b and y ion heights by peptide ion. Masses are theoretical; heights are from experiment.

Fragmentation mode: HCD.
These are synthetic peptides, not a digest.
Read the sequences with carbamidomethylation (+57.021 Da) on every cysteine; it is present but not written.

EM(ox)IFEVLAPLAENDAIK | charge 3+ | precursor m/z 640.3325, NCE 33
147.113:210 (y1); 260.197:106 (y2); 277.085:190 (b2); 331.234:128 (y3); 390.169:193 (b3); 446.261:65 (y4); 485.764:562 (y9^2+); 521.282:36 (y10^2+); 537.238:115 (b4); 560.304:222 (y5);
666.280:279 (b5); 689.346:323 (y6); 760.384:956 (y7); 765.349:491 (b6); 873.468:480 (y8); 878.433:110 (b7); 949.470:84 (b8); 970.520:1000 (y9); 1041.557:101 (y10)

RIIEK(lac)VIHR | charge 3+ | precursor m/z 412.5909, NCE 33
156.593:76 (y2^2+); 175.119:1000 (y1); 213.135:42 (y3^2+); 270.192:108 (b2); 312.178:290 (y2); 383.277:165 (b3); 425.262:607 (y3); 512.319:439 (b4); 524.330:289 (y4); 712.435:188 (b5);
724.446:59 (y5)

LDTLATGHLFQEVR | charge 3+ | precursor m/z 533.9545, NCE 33
175.119:635 (y1); 229.118:625 (b2); 274.187:503 (y2); 330.166:304 (b3); 403.230:134 (y3); 464.754:410 (y7^2+); 493.264:255 (y8^2+); 531.289:271 (y4); 535.287:62 (b10^2+); 543.788:469 (y9^2+);
579.307:657 (y10^2+); 635.849:276 (y11^2+); 678.357:1000 (y5); 686.373:255 (y12^2+); 743.886:219 (y13^2+); 791.441:767 (y6); 928.500:233 (y7); 985.521:552 (y8); 1086.569:516 (y9); 1157.606:445 (y10);
1270.690:64 (y11)

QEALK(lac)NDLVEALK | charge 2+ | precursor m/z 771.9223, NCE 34
147.113:282 (y1); 258.108:402 (b2); 260.197:254 (y2); 329.146:476 (b3); 331.234:320 (y3); 442.230:205 (b4); 460.277:465 (y4); 542.288:15 (b9^2+); 551.311:99 (y9^2+); 559.345:227 (y5);
607.853:46 (y10^2+); 642.346:39 (b5); 643.372:14 (y11^2+); 672.429:237 (y6); 756.389:20 (b6); 787.456:260 (y7); 871.416:37 (b7); 901.499:1000 (y8); 984.500:38 (b8); 1101.615:707 (y9);
1212.611:15 (b10); 1214.699:301 (y10); 1285.736:416 (y11); 1396.732:23 (b12); 1414.779:44 (y12)

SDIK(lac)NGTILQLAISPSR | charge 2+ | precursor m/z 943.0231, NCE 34
175.119:406 (y1); 203.066:78 (b2); 262.151:55 (y2); 316.150:106 (b3); 359.204:368 (y3); 446.236:1000 (y4); 516.266:149 (b4); 559.320:225 (y5); 630.357:479 (y6); 720.409:171 (b13^2+);
743.441:309 (y7); 871.500:380 (y8); 984.584:732 (y9); 1097.668:382 (y10); 1198.715:176 (y11); 1255.737:629 (y12); 1369.780:825 (y13); 1569.896:115 (y14)

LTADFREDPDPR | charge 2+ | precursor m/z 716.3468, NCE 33
175.119:103 (y1); 215.139:9 (b2); 272.172:1000 (y2); 401.203:5 (b4); 484.251:39 (y4); 516.249:2 (y8^2+); 704.373:8 (b6); 833.415:5 (b7); 948.442:250 (b8); 1160.522:534 (b10)

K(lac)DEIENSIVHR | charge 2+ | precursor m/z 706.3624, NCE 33
175.119:433 (y1); 312.178:342 (y2); 316.150:574 (b2); 411.246:275 (y3); 445.193:787 (b3); 524.330:94 (y4); 548.791:62 (y9^2+); 558.277:90 (b4); 611.362:241 (y5); 687.320:23 (b5);
725.405:483 (y6); 854.448:1000 (y7); 888.395:26 (b7); 967.532:414 (y8); 1096.575:426 (y9); 1211.601:394 (y10)

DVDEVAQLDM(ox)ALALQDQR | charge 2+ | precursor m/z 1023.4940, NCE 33
175.119:369 (y1); 215.103:315 (b2); 303.178:1000 (y2); 330.130:479 (b3); 418.204:173 (y3); 459.172:734 (b4); 546.263:418 (y4); 558.241:109 (b5); 629.278:238 (b6); 659.347:468 (y5);
730.384:747 (y6); 843.468:277 (y7); 914.505:254 (y8); 1176.568:283 (y10); 1289.652:240 (y11); 1417.710:253 (y12); 1488.748:268 (y13)

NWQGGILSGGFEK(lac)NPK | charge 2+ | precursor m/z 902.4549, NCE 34
147.113:328 (y1); 244.166:1000 (y2); 301.130:628 (b2); 358.208:657 (y3); 429.188:566 (b3); 558.325:472 (y4); 688.364:197 (y13^2+); 891.457:152 (y7); 948.479:531 (y8); 1035.510:770 (y9);
1148.595:730 (y10); 1375.722:331 (y13)

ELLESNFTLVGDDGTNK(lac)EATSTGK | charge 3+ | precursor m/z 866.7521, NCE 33
147.113:437 (y1); 204.134:544 (y2); 243.134:1000 (b2); 305.182:360 (y3); 356.218:113 (b3); 392.214:684 (y4); 485.261:129 (b4); 493.262:525 (y5); 564.299:929 (y6); 693.341:688 (y7);
833.404:117 (b7); 893.457:408 (y8); 1007.500:485 (y9); 1108.548:205 (y10); 1165.570:237 (y11); 1280.596:255 (y12); 1395.623:175 (y13); 1452.645:439 (y14); 1551.713:186 (y15)

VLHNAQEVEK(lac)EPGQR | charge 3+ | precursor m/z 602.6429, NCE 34
175.119:155 (y1); 229.130:113 (y4^2+); 303.178:18 (y2); 332.182:35 (b6^2+); 350.219:75 (b3); 360.199:83 (y3); 393.709:12 (y6^2+); 396.704:37 (b7^2+); 457.252:1000 (y4); 464.262:72 (b4);
535.299:86 (b5); 586.294:246 (y5); 663.357:138 (b6); 675.338:54 (b11^2+); 786.410:278 (y6); 792.400:330 (b7); 891.468:160 (b8); 915.453:371 (y7); 1014.521:66 (y8); 1020.511:150 (b9);
1143.564:14 (y9); 1220.627:18 (b10)

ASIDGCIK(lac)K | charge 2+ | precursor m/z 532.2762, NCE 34
147.113:496 (y1); 159.076:543 (b2); 347.229:1000 (y2); 387.187:83 (b4); 460.313:354 (y3); 677.365:191 (y5)

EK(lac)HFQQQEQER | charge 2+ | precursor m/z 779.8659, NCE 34
175.119:498 (y1); 330.166:112 (b2); 432.220:148 (y3); 467.225:484 (b3); 561.263:157 (y4); 615.286:678 (y9^2+); 689.321:242 (y5); 715.345:141 (y10^2+); 817.380:327 (y6); 945.438:707 (y7);
1092.507:1000 (y8); 1229.566:473 (y9)